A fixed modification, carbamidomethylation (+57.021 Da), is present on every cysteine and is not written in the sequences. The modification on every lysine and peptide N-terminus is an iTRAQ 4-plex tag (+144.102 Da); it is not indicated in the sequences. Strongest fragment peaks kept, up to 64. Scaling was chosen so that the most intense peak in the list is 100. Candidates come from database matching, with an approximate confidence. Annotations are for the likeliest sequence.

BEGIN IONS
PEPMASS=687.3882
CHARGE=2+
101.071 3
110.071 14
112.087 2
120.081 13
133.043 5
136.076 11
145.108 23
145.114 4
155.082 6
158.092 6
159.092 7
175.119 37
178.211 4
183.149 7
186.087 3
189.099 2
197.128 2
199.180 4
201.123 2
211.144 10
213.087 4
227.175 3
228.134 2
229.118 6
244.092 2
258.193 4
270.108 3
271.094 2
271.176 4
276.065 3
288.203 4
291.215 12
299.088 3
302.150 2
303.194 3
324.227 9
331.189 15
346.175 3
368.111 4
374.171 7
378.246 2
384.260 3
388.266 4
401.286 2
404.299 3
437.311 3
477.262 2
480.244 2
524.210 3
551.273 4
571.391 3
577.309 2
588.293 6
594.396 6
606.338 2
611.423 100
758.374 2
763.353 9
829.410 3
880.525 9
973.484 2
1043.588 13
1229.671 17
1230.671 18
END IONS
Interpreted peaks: 112.087 is R-NH3 immonium, 136.076 is Y immonium, 145.108 is cleaved tag, 155.082 is int(GP), 158.092 is y_1-NH3, 159.092 is W immonium, 175.119 is y_1, 183.149 is int(PI-CO), 199.180 is int(IL-CO), 211.144 is int(PI), 213.087 is int(PD), 227.175 is int(IL), 270.108 is int(GPD), 271.176 is y_2-NH3, 288.203 is y_2, 303.194 is a_1, 324.227 is int(PIL), 331.189 is b_1, 384.260 is y_3-NH3, 401.286 is y_3, 437.311 is int(PILI), 551.273 is b_3, 594.396 is y_5-NH3, 611.423 is y_5, 763.353 is b_5, 880.525 is y_8, 973.484 is b_7, 1043.588 is y_9
Match: WYGPDPILIR
How sure: firm
Modified residues: only the fixed ones | Chemical formula: C64[13C]3H100N15[15N]O15 | Theoretical neutral mass: 1372.7625 Da | Error: -0.5 ppm | Intensity explained: 64% | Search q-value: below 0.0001

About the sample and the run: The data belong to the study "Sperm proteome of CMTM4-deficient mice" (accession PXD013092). Material from Mus musculus was analysed. Sample details: material: sperm; itraq mix: Cmtm4 knockout and wild type. The proteins underwent trypsin digestion. The data come from Q Exactive.